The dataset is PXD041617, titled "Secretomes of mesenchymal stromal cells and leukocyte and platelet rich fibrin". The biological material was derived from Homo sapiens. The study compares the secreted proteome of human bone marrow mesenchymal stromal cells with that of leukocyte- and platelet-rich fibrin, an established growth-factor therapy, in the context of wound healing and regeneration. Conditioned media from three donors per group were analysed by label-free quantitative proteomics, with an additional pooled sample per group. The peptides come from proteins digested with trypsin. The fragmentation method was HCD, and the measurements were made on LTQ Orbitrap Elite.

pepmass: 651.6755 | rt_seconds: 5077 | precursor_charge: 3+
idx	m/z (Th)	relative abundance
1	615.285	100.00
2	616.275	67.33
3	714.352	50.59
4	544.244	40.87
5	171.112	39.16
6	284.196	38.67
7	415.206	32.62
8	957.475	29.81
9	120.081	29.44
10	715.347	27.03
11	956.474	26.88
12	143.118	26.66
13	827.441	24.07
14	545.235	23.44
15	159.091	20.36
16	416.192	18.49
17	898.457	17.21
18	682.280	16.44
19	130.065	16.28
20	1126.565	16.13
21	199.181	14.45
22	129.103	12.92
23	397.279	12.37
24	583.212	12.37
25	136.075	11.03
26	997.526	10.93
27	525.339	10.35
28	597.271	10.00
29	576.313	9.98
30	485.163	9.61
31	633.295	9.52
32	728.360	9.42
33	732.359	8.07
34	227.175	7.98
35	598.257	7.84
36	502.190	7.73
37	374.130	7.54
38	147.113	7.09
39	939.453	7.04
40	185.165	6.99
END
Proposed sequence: not identified